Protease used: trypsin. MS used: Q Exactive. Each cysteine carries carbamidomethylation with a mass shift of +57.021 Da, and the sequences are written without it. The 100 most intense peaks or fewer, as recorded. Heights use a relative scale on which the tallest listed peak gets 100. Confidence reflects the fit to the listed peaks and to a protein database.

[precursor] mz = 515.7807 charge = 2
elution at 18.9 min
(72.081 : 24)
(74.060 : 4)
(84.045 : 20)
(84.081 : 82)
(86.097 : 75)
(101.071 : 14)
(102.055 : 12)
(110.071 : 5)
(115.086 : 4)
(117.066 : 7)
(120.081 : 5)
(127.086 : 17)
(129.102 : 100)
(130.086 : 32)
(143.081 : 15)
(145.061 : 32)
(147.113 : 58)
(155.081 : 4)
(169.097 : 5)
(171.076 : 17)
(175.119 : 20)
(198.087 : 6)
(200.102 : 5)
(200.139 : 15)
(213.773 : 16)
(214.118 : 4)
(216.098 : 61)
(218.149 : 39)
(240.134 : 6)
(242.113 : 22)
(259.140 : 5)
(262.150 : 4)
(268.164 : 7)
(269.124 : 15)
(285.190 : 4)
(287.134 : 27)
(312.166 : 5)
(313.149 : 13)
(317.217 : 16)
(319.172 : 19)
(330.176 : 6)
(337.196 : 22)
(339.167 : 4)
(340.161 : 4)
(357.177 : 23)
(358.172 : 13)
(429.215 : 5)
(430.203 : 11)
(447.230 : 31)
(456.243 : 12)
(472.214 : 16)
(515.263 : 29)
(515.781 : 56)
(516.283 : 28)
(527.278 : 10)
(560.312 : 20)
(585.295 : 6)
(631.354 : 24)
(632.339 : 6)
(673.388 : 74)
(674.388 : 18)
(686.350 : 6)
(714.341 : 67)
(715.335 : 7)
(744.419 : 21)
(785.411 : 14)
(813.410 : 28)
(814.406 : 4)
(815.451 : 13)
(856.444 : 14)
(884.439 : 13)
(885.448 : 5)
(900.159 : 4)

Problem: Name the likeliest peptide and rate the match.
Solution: SGAAAPSTAVAK
Est. probability: 99%

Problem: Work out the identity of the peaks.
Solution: 147.113 y1; 218.149 y2; 317.217 y3; 673.388 y7; 337.196 y7^2; 744.419 y8; 145.061 b2; 216.098 b3; 287.134 b4; 358.172 b5; 714.341 b9; 813.410 b10; 884.439 b11; 129.102 y1-18; 130.086 y1-17; 200.139 y2-18; 198.087 b3-18; 269.124 b4-18; 340.161 b5-18; 117.066 a2; 259.140 a4; 330.176 a5; 686.350 a9; 785.411 a10; 515.781 precursor^2; 115.086 internal AA-28; 143.081 internal AA; 169.097 internal AP; 200.102 internal GAA; 214.118 internal AAA; 240.134 internal AAP; 357.177 internal APST; 456.243 internal PSTAV; 527.278 internal PSTAVA; 72.081 V immonium; 74.060 T immonium; 84.081 K-17 immonium; 516.283 precursor^2+i; 674.388 y7+i; 814.406 b10+i; 885.448 b11+i

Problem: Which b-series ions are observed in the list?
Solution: b2, b3, b4, b5, b9, b10 and b11.